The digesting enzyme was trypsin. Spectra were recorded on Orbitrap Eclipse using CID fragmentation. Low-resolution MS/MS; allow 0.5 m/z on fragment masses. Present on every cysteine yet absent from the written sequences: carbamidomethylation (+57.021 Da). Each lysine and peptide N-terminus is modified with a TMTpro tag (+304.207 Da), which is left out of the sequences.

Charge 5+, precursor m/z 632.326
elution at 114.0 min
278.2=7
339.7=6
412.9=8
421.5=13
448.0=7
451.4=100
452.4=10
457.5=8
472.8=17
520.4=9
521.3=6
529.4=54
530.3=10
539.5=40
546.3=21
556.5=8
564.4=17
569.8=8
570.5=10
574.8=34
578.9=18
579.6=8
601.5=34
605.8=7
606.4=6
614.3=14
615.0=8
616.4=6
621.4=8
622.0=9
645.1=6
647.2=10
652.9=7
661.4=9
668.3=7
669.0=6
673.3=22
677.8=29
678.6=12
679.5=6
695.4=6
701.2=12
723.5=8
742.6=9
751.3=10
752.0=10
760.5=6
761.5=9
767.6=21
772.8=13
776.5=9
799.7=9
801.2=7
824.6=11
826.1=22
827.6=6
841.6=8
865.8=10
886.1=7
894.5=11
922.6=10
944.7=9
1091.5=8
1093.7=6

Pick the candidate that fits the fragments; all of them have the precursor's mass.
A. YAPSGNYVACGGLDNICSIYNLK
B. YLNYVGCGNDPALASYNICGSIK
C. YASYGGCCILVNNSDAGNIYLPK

Choice A (YAPSGNYVACGGLDNICSIYNLK).

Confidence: 0.99
Assigned peaks: 421.5 -> y4^2, 451.4 -> y1, 452.4 -> y1 13C, 529.4 -> b7^2, 539.5 -> b2, 564.4 -> y2, 601.5 -> y7^2, 723.5 -> b4, 742.6 -> b12-18^2, 751.3 -> b12^2, 824.6 -> y4-17, 841.6 -> y4, 865.8 -> b14^2, 886.1 -> y13^2, 894.5 -> b6, 922.6 -> b15^2, 1093.7 -> b18-18^2